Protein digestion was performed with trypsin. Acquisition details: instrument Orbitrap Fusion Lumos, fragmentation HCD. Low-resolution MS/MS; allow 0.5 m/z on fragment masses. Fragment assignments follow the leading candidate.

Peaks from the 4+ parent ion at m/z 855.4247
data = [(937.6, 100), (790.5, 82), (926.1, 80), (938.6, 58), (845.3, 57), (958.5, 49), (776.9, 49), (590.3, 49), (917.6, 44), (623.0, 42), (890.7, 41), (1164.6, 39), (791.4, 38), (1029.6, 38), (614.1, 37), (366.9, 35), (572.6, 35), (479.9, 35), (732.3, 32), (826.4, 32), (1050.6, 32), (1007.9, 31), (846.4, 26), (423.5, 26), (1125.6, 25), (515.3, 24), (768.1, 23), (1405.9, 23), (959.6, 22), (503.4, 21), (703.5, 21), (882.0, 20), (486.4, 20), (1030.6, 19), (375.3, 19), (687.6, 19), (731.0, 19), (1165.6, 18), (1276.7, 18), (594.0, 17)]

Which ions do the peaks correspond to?
ion	m/z
y3	375.3
y4	503.4
y5	590.3
y7	790.5
y8	937.6
y9	1050.6
y10	1164.6
y12	1405.9
b6	732.3
b6²⁺	366.9
b7	845.3
b7²⁺	423.5
b8	958.5
b8²⁺	479.9
b9	1029.6
b9²⁺	515.3
b10²⁺	572.6
b11²⁺	623.0
b15²⁺	890.7
b15³⁺	594.0
b16²⁺	926.1
b17²⁺	1007.9
b10-H2O	1125.6
y6 or y12²⁺	703.5
y7 isotope	791.4
b7 isotope	846.4
y8 isotope	938.6
b8 isotope	959.6
b9 isotope	1030.6
y10 isotope	1165.6

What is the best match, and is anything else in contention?
NHDHEVLLANTFC[+57.0215]VEAYLQNLFSLSQLDK
Match probability: 99%

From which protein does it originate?
Complex I assembly factor ACAD9, mitochondrial (ACAD9, Q9H845, Homo sapiens), residues 560 to 588.

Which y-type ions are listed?
y3, y4, y5, y7, y8, y9, y10 and y12.

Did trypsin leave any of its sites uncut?
None.

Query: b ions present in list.
b6, b7, b8, b9, b10, b11, b15, b16 and b17.